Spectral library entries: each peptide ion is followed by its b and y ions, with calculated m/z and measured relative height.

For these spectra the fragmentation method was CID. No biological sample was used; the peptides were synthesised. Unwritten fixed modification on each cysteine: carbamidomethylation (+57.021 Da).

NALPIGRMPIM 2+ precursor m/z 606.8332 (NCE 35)
186.087 = 1 <b2>
263.142 = 3 <y2>
299.171 = 34 <b3>
360.195 = 10 <y3>
396.224 = 1 <b4>
457.751 = 29 <y8 2+>
475.766 = 8 <b9 2+>
491.236 = 3 <y4>
509.308 = 4 <b5>
514.293 = 25 <y9 2+>
532.308 = 19 <b10 2+>
549.812 = 3 <y10 2+>
566.330 = 5 <b6>
704.358 = 5 <y6>
722.431 = 1 <b7>
817.442 = 2 <y7>
853.471 = 9 <b8>
914.495 = 100 <y8>
950.524 = 2 <b9>
1027.579 = 1 <y9>
1063.608 = 2 <b10>

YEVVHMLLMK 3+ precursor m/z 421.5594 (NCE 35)
147.113 = 7 <y1>
278.153 = 2 <y2>
293.113 = 30 <b2>
314.658 = 8 <b5 2+>
318.185 = 2 <y5 2+>
380.178 = 2 <b6 2+>
386.714 = 32 <y6 2+>
391.237 = 5 <y3>
392.182 = 4 <b3>
436.248 = 13 <y7 2+>
436.720 = 6 <b7 2+>
485.782 = 100 <y8 2+>
491.250 = 1 <b4>
493.262 = 1 <b8 2+>
504.321 = 5 <y4>
550.304 = 66 <y9 2+>
628.309 = 3 <b5>
635.362 = 9 <y5>
772.421 = 6 <y6>
872.433 = 2 <b7>
985.518 = 3 <b8>

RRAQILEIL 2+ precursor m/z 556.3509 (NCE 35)
245.186 = 3 <y2>
256.656 = 1 <b4 2+>
313.210 = 6 <b2>
369.740 = 12 <b6 2+>
384.247 = 2 <b3>
434.262 = 100 <b7 2+>
478.300 = 2 <y8 2+>
490.804 = 29 <b8 2+>
512.305 = 3 <b4>
625.389 = 1 <b5>
738.473 = 1 <b6>
867.516 = 2 <b7>
955.594 = 1 <y8>

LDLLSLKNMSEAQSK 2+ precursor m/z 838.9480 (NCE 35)
342.202 = 7 <b3>
362.203 = 2 <y3>
433.241 = 10 <y4>
455.286 = 4 <b4>
511.750 = 4 <y9 2+>
514.794 = 3 <b9 2+>
542.318 = 6 <b5>
562.283 = 4 <y5>
568.292 = 2 <y10 2+>
611.808 = 11 <y11 2+>
622.831 = 2 <b11 2+>
649.315 = 15 <y6>
655.403 = 9 <b6>
658.350 = 4 <b12 2+>
668.350 = 12 <y12 2+>
722.379 = 3 <b13 2+>
724.893 = 100 <y13 2+>
765.895 = 7 <b14 2+>
780.356 = 11 <y7>
782.406 = 9 <y14 2+>
783.497 = 6 <b7>
894.399 = 44 <y8>
897.540 = 5 <b8>
1022.494 = 34 <y9>
1028.581 = 9 <b9>
1115.613 = 3 <b10>
1135.578 = 13 <y10>
1222.610 = 32 <y11>
1244.656 = 10 <b11>
1315.693 = 5 <b12>
1335.694 = 5 <y12>
1443.751 = 6 <b13>
1530.783 = 7 <b14>

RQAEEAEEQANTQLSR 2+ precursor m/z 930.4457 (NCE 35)
285.167 = 2 <b2>
356.204 = 5 <b3>
375.235 = 5 <y3>
459.244 = 2 <y8 2+>
472.209 = 3 <b8 2+>
485.247 = 45 <b4>
503.294 = 11 <y4>
536.239 = 2 <b9 2+>
571.757 = 6 <b10 2+>
588.286 = 2 <y10 2+>
604.341 = 11 <y5>
614.289 = 64 <b5>
628.779 = 2 <b11 2+>
679.303 = 11 <b12 2+>
685.326 = 22 <b6>
718.384 = 14 <y6>
743.332 = 2 <b13 2+>
788.366 = 1 <y14 2+>
789.421 = 21 <y7>
799.874 = 4 <b14 2+>
814.369 = 93 <b7>
843.390 = 4 <b15 2+>
852.395 = 2 <y15 2+>
917.480 = 75 <y8>
943.412 = 62 <b8>
1046.522 = 89 <y9>
1071.470 = 40 <b9>
1142.507 = 39 <b10>
1175.565 = 19 <y10>
1246.602 = 100 <y11>
1256.550 = 32 <b11>
1357.598 = 25 <b12>
1375.645 = 56 <y12>
1485.656 = 19 <b13>
1504.687 = 14 <y13>
1575.724 = 31 <y14>
1598.740 = 9 <b14>
1685.773 = 31 <b15>
1703.783 = 32 <y15>

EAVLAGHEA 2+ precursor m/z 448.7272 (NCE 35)
201.087 = 8 <b2>
219.098 = 2 <y2>
299.153 = 4 <y6 2+>
300.155 = 10 <b3>
348.687 = 13 <y7 2+>
356.156 = 4 <y3>
384.206 = 2 <y8 2+>
404.203 = 100 <b8 2+>
413.239 = 100 <b4>
484.277 = 74 <b5>
597.299 = 29 <y6>
678.357 = 1 <b7>
696.367 = 10 <y7>
807.400 = 4 <b8>

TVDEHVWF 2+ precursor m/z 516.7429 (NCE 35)
166.086 = 22 <y1>
201.123 = 31 <b2>
316.150 = 2 <b3>
352.166 = 41 <y2>
416.685 = 3 <y6 2+>
434.203 = 34 <b7 2+>
445.193 = 1 <b4>
451.234 = 3 <y3>
582.252 = 4 <b5>
588.293 = 2 <y4>
681.320 = 27 <b6>
717.336 = 5 <y5>
832.362 = 100 <y6>
867.400 = 68 <b7>

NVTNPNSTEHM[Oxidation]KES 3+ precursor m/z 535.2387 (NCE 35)
214.119 = 6 <b2>
588.253 = 8 <y10 2+>
645.275 = 8 <y11 2+>
695.799 = 100 <y12 2+>

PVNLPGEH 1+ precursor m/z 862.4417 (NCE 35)
285.119 = 1 <y2>
311.171 = 5 <b3>
342.141 = 3 <y3>
424.255 = 10 <b4>
439.194 = 100 <y4>
521.308 = 3 <b5>
552.278 = 13 <y5>
578.330 = 3 <b6>
666.321 = 18 <y6>
707.372 = 57 <b7>
765.389 = 3 <y7>

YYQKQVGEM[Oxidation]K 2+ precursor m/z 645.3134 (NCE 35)
294.148 = 38 <y2>
327.134 = 21 <b2>
356.177 = 6 <b5 2+>
418.221 = 3 <y7 2+>
455.193 = 21 <b3>
480.212 = 79 <y4>
482.250 = 29 <y8 2+>
563.782 = 44 <y9 2+>
572.261 = 2 <b9 2+>
579.281 = 47 <y5>
583.287 = 11 <b4>
707.339 = 52 <y6>
711.346 = 29 <b5>
810.414 = 51 <b6>
835.434 = 100 <y7>
963.493 = 45 <y8>
996.479 = 38 <b8>
1143.514 = 8 <b9>

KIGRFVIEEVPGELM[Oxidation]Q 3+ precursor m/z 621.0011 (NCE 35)
294.112 = 3 <y2>
407.196 = 3 <y3>
472.290 = 1 <b8 2+>
536.811 = 3 <b9 2+>
586.345 = 33 <b10 2+>
602.377 = 3 <b5>
690.313 = 10 <y6>
727.904 = 36 <b13 2+>
784.446 = 75 <b14 2+>
857.963 = 100 <b15 2+>